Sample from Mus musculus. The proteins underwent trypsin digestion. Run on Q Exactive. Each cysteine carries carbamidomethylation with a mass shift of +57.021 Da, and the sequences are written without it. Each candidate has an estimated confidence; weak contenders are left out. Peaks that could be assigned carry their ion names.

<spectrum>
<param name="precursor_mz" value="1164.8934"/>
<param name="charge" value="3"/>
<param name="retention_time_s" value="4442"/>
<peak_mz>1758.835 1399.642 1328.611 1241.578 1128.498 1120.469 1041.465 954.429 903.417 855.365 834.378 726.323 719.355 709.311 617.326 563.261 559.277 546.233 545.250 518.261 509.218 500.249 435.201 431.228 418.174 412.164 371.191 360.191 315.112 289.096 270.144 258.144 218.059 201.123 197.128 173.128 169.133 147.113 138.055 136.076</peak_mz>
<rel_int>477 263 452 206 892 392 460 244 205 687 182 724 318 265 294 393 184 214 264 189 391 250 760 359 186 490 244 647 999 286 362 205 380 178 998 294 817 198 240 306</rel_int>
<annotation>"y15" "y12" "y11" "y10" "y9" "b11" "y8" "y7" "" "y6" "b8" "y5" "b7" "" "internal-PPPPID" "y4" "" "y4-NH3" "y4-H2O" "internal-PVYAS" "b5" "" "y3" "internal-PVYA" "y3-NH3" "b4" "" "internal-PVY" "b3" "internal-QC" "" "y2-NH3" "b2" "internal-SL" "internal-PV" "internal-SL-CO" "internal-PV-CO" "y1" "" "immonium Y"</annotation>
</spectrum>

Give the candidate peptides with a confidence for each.
CGPPPPIDNGDITSLSLPVYASLSSVEYQCQK (99%)

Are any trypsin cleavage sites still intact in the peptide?
No missed sites.